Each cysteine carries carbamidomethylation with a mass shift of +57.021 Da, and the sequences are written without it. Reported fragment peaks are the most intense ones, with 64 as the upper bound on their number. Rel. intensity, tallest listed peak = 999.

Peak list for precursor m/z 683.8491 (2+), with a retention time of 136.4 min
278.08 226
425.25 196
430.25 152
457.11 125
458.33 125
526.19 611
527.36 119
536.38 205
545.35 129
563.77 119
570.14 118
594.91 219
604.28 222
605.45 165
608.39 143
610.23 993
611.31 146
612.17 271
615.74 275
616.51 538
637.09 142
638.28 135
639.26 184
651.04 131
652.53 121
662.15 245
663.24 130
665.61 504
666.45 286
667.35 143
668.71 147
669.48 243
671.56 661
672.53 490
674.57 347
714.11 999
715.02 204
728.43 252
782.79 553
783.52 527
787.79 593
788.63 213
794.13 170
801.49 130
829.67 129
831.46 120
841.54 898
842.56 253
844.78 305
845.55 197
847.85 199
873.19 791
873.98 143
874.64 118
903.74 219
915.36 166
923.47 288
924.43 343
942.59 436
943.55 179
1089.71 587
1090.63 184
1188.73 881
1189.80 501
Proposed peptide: KIEDELITFVC
Estimated confidence: secure
Modified residues: only the fixed ones; Error: -1.0 ppm; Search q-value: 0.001; Measured neutral mass: 1365.684 Da; Peptide ends: one end was not made by the enzyme; Order taken from the database: K1-L6
Fragment assignments:
278.08 226 y2
425.25 196 y3
430.25 152 n/a
457.11 125 n/a
458.33 125 a4
526.19 611 y4
527.36 119 y4 isotope
536.38 205 n/a
545.35 129 n/a
563.77 119 n/a
570.14 118 n/a
594.91 219 n/a
604.28 222 n/a
605.45 165 n/a
608.39 143 n/a
610.23 993 n/a
611.31 146 n/a
612.17 271 n/a
615.74 275 n/a
616.51 538 n/a
637.09 142 n/a
638.28 135 n/a
639.26 184 y5
651.04 131 n/a
652.53 121 n/a
662.15 245 n/a
663.24 130 n/a
665.61 504 n/a
666.45 286 n/a
667.35 143 n/a
668.71 147 n/a
669.48 243 n/a
671.56 661 n/a
672.53 490 n/a
674.57 347 prec-H2O 2+
714.11 999 n/a
715.02 204 n/a
728.43 252 b6
782.79 553 n/a
783.52 527 n/a
787.79 593 n/a
788.63 213 n/a
794.13 170 n/a
801.49 130 n/a
829.67 129 n/a
831.46 120 n/a
841.54 898 b7
842.56 253 b7 isotope
844.78 305 n/a
845.55 197 n/a
847.85 199 n/a
873.19 791 n/a
873.98 143 n/a
874.64 118 n/a
903.74 219 n/a
915.36 166 n/a
923.47 288 n/a
924.43 343 n/a
942.59 436 b8
943.55 179 b8 isotope
1089.71 587 b9
1090.63 184 b9 isotope
1188.73 881 b10
1189.80 501 b10 isotope

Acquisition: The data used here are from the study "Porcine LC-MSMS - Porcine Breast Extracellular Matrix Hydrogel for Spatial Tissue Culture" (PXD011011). Species: Sus scrofa domesticus. Sample details: material: decellularized breast fatty tissue extracellular matrix. For digestion, trypsin was used. Acquired on LTQ Orbitrap Elite. The fragment scans are low resolution (about ±0.5 m/z).